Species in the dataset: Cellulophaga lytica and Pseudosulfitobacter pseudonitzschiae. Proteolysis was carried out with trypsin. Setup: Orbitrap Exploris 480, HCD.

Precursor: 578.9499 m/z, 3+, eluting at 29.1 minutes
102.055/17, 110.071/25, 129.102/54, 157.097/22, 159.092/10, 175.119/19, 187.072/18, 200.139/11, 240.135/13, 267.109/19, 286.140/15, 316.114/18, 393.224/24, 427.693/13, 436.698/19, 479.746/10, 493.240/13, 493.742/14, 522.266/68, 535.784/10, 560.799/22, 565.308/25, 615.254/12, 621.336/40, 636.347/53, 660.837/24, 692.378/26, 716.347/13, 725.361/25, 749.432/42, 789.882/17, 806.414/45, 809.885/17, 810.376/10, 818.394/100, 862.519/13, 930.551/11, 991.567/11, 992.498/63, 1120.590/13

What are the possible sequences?
1. VGEEAEKWNAVEAFR (confidence 0.90)

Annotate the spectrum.
y1: 175.119
y3: 393.224
y4: 522.266
y5: 621.336
y6: 692.378
y7: 806.414
y8: 992.498
y9: 1120.590
y9^2: 560.799
y11^2: 660.837
y12^2: 725.361
y13^2: 789.882
y14^2: 818.394
b2: 157.097
b3: 286.140
y12-18^2: 716.347
y14-17^2: 809.885
a2: 129.102
int(GE): 187.072
int(GEE): 316.114
immonium E: 102.055
immonium W: 159.092

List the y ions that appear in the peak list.
y1, y3, y4, y5, y6, y7, y8, y9, y11, y12, y13 and y14.